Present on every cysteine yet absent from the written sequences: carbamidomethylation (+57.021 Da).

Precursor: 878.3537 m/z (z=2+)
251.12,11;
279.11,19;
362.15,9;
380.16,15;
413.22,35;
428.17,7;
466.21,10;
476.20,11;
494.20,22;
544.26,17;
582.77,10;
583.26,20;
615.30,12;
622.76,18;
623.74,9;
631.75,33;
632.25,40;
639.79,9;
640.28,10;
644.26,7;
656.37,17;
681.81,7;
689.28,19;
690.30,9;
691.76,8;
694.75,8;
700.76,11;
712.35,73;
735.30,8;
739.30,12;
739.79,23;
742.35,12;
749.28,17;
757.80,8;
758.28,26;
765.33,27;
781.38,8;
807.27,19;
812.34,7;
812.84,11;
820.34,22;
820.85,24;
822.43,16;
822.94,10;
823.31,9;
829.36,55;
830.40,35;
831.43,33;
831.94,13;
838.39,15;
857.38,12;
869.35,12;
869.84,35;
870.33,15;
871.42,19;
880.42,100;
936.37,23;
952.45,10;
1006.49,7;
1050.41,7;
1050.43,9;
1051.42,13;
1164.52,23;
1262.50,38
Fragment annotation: 413.22 y3; 544.26 y4; 615.30 y5; 712.35 y6; 936.37 y8; 1050.41 y9; 1262.50 y11; 631.75 y11++; 739.30 y13++; 812.84 y14++; 279.11 b2; 380.16 b3; 494.20 b4; 820.34 b7; 781.38 y7-H3PO4; 838.39 y8-H3PO4; 952.45 y9-H3PO4; 1164.52 y11-H3PO4; 582.77 y11-H3PO4++; 622.76 y11-H2O++; 639.79 y12-H3PO4++; 690.30 y13-H3PO4++; 362.15 b3-H2O; 476.20 b4-H2O; 251.12 a2; 466.21 a4; 829.36 precursor-H3PO4++; 869.35 precursor-H2O++; 869.84 precursor-NH3++; 428.17 internal TNPD; 632.25 y11++ isotope
Matches:
  MFTNPDNGS[+79.9663]PAMTHR (0.99)
Chemical formula: C69H107N22O26PS2; Precursor error: +1.3 ppm; Matched intensity: 52%; Cleavages seen: 10 of 14; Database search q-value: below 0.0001; Protein: Electrogenic sodium bicarbonate cotransporter 1 (SLC4A4, Q9Y6R1); Residues: 237-251; Observed mass: 1754.693 Da

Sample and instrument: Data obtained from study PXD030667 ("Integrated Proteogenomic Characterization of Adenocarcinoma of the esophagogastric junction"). Source species: Homo sapiens. The proteins had been digested by trypsin. Note that the instrument was autoflex.